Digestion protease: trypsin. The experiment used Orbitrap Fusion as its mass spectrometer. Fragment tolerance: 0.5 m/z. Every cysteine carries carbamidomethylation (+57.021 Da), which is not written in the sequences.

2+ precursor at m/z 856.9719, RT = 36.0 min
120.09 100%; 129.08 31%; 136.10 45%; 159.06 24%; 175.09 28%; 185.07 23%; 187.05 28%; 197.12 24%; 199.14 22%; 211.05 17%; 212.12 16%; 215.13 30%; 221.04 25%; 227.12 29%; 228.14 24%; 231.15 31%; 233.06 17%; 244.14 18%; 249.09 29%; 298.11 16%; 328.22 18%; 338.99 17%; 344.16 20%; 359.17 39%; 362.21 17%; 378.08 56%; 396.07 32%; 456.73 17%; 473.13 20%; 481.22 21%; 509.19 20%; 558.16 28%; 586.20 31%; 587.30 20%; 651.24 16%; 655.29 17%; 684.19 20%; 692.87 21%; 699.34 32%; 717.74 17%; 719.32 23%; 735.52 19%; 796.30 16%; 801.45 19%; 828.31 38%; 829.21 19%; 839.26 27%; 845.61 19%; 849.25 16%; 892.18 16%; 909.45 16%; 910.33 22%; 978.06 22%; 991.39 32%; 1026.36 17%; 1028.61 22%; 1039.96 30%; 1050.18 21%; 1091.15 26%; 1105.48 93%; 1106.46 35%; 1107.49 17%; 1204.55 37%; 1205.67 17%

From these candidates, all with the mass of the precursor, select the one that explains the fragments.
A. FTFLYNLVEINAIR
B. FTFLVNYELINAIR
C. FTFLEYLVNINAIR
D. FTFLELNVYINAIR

Best fit: B
Match counts for b and y ions: 8 for A, 12 for B, 10 for C and 8 for D.

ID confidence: 99%
Assigned peaks:
1105.48	y9
378.08	b3-H2O
136.10	imm Y
359.17	y3
828.31	y7
1204.55	y10
1106.46	y9 iso1
396.07	b3
699.34	y6
991.39	y8
586.20	y5
249.09	b2
175.09	y1
221.04	a2
481.22	a4
509.19	b4
473.13	y4
829.21	y7 iso1
1205.67	y10 iso1